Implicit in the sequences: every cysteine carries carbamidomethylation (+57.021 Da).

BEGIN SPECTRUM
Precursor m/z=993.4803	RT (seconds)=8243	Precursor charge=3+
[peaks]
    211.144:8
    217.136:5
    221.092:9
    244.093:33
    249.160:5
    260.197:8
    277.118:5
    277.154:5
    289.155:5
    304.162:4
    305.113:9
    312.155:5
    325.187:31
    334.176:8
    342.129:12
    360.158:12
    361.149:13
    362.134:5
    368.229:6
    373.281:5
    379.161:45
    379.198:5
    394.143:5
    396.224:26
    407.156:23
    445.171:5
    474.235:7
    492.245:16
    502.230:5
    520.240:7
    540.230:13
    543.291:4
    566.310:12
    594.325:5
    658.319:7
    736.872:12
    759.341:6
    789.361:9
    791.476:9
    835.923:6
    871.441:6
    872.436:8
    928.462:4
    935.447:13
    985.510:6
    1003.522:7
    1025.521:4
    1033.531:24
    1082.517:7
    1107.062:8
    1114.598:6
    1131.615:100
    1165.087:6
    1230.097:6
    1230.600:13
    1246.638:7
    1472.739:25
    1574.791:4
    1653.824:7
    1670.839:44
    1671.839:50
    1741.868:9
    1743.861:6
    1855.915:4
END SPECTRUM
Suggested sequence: GEGYIMDFPLNAPTPEDPNEFRDIIK
Chance of being right: 99%
Precursor error: +0.8 ppm | Explained intensity: 81% | Protein match: Phenazine biosynthesis like protein domain containing (LOC127351116, A0A8P4KPN2) | Observed mass: 2977.419 Da | Order not fixed by the main ion series: G1-G3, M6-D7, P9-L10, P13-T14, P15-E16, P18-E20, F21-D23, I25-K26
What each peak is:
211.14	internal PL
221.09	internal GY
244.09	b3+
249.16	internal YI-CO
260.20	y2+
277.12	internal EF
277.15	internal YI
325.19	internal PLN
334.18	internal GYI
342.13	internal PED
360.16	internal IMD
373.28	y3+
379.16	a4+
394.14	internal MDF
396.22	internal PLNA
407.16	b4+
492.25	a5+
502.23	b5-H2O+
520.24	b5+
540.23	internal PTPED
566.31	y9++
594.33	internal PLNAPT
736.87	y12++
759.34	internal PNEFRD
791.48	y6+
835.92	y14++
871.44	y15++
928.46	y16++
1033.53	y18++
1107.06	y19++
1114.60	y9-NH3+
1131.62	y9+
1230.10	y21++
1230.60	y21++ 13C
1246.64	y10+
1472.74	y12+
1653.82	y14-NH3+
1670.84	y14+
1671.84	y14+ 13C
1741.87	y15+
1855.92	y16+

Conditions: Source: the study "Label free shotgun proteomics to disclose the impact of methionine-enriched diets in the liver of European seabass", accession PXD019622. The sample was prepared from Dicentrarchus labrax. European seabass juveniles were fed plant-based diets with four dietary methionine levels (0.77%, 1%, 1.36% and 1.66% w/w; 1% is the reference diet) for 85 days in triplicate tanks. Liver proteomes of three fish per tank (nine per diet) were compared by label-free shotgun proteomics to assess the hepatic response to methionine supplementation. Conditions of this sample: material: liver; time: 85 days of feeding. Peptides were generated by digestion with trypsin. Instrument: Q Exactive.